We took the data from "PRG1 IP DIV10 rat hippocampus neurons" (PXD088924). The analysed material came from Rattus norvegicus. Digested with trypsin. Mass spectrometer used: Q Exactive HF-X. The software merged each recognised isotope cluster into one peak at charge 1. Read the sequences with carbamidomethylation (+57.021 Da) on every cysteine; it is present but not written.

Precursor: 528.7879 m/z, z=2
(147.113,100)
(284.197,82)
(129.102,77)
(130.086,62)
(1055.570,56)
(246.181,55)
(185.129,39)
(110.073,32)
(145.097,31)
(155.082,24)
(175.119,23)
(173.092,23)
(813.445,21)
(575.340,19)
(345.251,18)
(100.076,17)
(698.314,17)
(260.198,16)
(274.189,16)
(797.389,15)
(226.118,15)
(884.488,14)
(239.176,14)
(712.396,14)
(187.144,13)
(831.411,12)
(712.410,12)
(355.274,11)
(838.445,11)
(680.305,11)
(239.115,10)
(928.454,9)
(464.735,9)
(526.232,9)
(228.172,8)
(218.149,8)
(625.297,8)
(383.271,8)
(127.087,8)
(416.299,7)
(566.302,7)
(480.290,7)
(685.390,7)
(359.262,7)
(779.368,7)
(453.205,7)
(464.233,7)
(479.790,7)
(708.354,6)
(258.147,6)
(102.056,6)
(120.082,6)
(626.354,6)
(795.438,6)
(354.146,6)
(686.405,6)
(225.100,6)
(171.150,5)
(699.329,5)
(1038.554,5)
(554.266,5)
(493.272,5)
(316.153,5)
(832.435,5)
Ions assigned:
m/z 147.113: y1
m/z 129.102: y1-H2O
m/z 130.086: y1-NH3
m/z 110.073: immonium H
m/z 145.097: a2
m/z 155.082: b2-H2O
m/z 173.092: b2
m/z 813.445: y7
m/z 575.340: y5
m/z 698.314: b7
m/z 260.198: y2
m/z 797.389: b8
m/z 226.118: b3-H2O
m/z 884.488: y8
m/z 712.396: y6
m/z 680.305: b7-H2O
m/z 239.115: int TH
m/z 359.262: y3
m/z 779.368: b8-H2O
m/z 464.233: b5-H2O
m/z 795.438: y7-H2O
m/z 493.272: y9++
m/z 316.153: int TDV
Possible identities:
  ATATHTDVLK [99%]
Modifications: none | Calculated mass: 1055.5611 Da | Mass error: +0.1 ppm | Bonds covered: 8 of 9 | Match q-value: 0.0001 | Stretches of unproven order: T6-D7